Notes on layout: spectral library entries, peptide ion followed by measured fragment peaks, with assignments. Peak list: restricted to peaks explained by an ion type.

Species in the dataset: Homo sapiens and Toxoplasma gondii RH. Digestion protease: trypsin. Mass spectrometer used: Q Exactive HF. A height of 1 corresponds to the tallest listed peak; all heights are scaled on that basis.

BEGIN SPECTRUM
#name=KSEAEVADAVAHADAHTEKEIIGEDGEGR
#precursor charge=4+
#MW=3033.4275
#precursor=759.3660
mz|INTENSITY|ion
110.072|0.02|Imm-H
175.120|0.06|y1
232.142|0.03|y2
242.151|0.02|int AVA
357.178|0.02|int VADA
416.218|0.03|b4
418.206|0.13|y4
527.247|0.02|b5-H2O
533.231|0.05|y5
626.312|0.04|b6-H2O
697.336|0.28|b20 3+
719.295|0.80|y7
830.405|0.19|b8
832.386|1.00|y8
878.418|0.09|y16 2+
901.429|0.36|b9
913.938|0.22|y17 2+
945.471|0.52|y9
972.467|0.15|b19-NH3 2+
982.472|0.35|y18 2+
1000.510|0.16|b10
1071.540|0.28|b11
1074.515|0.50|y10
END SPECTRUM
Match confidence: 0.99